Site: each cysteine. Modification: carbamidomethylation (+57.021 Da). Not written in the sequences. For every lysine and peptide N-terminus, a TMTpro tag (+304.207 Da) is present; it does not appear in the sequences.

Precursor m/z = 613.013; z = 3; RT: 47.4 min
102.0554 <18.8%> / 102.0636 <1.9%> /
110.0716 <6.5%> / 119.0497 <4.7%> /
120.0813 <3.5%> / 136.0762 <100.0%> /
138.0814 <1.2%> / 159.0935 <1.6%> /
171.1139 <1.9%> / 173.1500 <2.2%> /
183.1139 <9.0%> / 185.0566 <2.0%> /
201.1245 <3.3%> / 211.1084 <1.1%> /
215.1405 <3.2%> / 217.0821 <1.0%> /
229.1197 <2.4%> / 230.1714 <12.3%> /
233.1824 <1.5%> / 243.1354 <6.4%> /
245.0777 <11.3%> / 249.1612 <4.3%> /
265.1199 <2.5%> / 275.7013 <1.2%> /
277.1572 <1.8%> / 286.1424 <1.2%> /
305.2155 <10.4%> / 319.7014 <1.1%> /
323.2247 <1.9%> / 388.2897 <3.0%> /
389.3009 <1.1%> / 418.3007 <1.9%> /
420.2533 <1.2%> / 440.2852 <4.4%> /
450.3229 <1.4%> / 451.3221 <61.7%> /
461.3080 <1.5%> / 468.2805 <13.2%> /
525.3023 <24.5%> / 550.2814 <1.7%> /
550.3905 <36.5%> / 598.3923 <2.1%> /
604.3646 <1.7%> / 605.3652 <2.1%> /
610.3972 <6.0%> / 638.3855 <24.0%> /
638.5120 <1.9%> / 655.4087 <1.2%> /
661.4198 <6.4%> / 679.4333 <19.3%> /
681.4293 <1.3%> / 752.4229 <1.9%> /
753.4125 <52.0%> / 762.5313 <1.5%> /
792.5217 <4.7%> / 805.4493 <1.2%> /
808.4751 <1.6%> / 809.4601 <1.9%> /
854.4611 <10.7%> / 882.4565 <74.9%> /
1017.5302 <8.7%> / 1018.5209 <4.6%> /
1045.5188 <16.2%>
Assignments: 451.32 is y1; 550.39 is y2; 275.70 is y2(2+); 679.43 is y3; 792.52 is y4; 468.28 is b1; 525.30 is b2; 638.39 is b3; 753.41 is b4; 882.46 is b5; 1045.52 is b6; 661.42 is y3-H2O; 440.29 is a1; 610.40 is a3; 854.46 is a5; 1017.53 is a6; 171.11 is internal GI; 201.12 is internal ID-CO; 215.14 is internal LE-CO; 217.08 is internal DE-CO; 229.12 is internal ID; 243.14 is internal LE; 245.08 is internal DE; 249.16 is internal YL-CO; 277.16 is internal YL; 286.14 is internal GID; 102.06 is Imm-E; 136.08 is Imm-Y; 305.22 is intact tag
Best hit: YGIDEYLEVK
Confidence in the match: 0.99
Molecular formula: C73[13C]14H135N13[15N]4O25 | Calculated mass: 1836.0166 Da | Matched intensity: 86% | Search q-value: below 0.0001 | From protein: Succinate-semialdehyde dehydrogenase, mitochondrial (Aldh5a1, Q8BWF0) | Protein positions: 507-516 | Precursor neutral mass: 1836.017 Da

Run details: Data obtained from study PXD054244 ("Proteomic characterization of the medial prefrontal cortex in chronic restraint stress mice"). This sample is of Mus musculus origin. The sample: material: medial prefrontal cortex. Digest: trypsin. The mass spectrometer was Orbitrap Fusion Lumos.